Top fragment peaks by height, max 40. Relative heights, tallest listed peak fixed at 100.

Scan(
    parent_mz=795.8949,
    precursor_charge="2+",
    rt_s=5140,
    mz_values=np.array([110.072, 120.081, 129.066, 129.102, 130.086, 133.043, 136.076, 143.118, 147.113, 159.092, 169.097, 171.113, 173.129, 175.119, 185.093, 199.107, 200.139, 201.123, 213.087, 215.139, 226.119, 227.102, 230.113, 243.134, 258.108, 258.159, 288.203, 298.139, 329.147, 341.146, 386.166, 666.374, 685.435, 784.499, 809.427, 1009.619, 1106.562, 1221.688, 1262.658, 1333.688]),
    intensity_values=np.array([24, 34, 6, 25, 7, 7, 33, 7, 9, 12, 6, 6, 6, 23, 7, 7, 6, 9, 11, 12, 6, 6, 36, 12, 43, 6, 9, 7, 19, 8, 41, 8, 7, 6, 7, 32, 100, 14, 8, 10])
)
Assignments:
immonium F: 120.081
b(1): 129.066
immonium W: 159.092
internal PA: 169.097
internal SI-CO: 173.129
y(1): 175.119
internal SI: 201.123
a(2): 230.113
b(2): 258.108
y(2)-H2O: 258.159
internal PAE: 298.139
b(3): 329.147
b(4): 386.166
y(6): 809.427
y(9): 1106.562
y(11): 1262.658
y(12): 1333.688
Likeliest peptide: (cam)-AEAGVPAEFSIWTR
Conf.: probable
Runners-up: -
PTMs: carbamidomethylation on the N-terminus
Chemical formula: C72H107N19O22
Monoisotopic mass: 1589.7838 Da
Error: -5.4 ppm
Bonds covered: 7 of 13
Species: Homo sapiens

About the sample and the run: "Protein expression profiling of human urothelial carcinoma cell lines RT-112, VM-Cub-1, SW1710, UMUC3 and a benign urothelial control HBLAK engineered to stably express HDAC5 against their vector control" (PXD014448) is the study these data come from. The sample originates from Homo sapiens. Enzymatic digestion was performed using trypsin. Fragment spectra were generated by HCD and measured on Q Exactive.